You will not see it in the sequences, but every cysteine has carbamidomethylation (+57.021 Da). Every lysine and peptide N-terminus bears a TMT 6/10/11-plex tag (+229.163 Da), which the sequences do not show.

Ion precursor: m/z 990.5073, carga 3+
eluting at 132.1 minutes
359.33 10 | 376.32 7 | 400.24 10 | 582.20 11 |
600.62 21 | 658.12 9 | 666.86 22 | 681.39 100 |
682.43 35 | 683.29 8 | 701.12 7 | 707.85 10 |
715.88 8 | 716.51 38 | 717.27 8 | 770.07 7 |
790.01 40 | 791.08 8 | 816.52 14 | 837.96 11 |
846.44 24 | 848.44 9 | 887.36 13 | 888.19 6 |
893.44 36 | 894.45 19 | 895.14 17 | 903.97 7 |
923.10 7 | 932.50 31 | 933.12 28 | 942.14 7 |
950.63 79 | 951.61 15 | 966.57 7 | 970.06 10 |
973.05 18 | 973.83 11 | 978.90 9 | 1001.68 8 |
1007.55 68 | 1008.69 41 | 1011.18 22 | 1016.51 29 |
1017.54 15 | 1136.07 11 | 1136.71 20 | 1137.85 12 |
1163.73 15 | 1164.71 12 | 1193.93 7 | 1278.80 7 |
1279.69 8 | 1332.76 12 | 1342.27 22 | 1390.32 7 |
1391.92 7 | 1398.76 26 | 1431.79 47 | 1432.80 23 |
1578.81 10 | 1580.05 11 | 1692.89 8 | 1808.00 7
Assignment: AVTVTDAESNDVFLDGVGGPDPPQALR
Assignment confidence: 99%
Modified residues: only the fixed ones
Calculated mass: 2968.4981 Da
Backbone bonds with an ion: 17 of 26
Taxon: Paratrimastix pyriformis
Measured neutral mass: 2968.500 Da
Explained peaks:
359.33  y3
400.24  b2
600.62  b4
666.86  b11++
681.39  y6
682.43  y6 isotope
716.51  b12++
770.07  y15++
790.01  b13++
816.52  b6
846.44  b14++
887.36  b7
888.19  b7 isotope
893.44  y8
894.45  y8 isotope
895.14  b15-H2O++
903.97  b15++
932.50  b16++
950.63  y9
951.61  y9 isotope
973.05  b17-H2O++
1001.68  b18-H2O++
1007.55  y10
1008.69  y10 isotope
1016.51  b8
1017.54  b8 isotope
1136.07  b21-H2O++
1163.73  y12
1164.71  y12 isotope
1193.93  b22++
1278.80  y13
1332.76  b11
1391.92  y14
1431.79  b12
1432.80  b12 isotope
1578.81  b13

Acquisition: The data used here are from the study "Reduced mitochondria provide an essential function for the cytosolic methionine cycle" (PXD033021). The sample is from Paratrimastix pyriformis. Sample conditions: material: cells; tmt channels: differential centrifugation subcellular fractions (LOPIT). Cleavage enzyme: trypsin. Fragmentation by CID; spectra measured on Orbitrap Fusion. Fragments were measured at unit resolution, so match them within 0.5 m/z.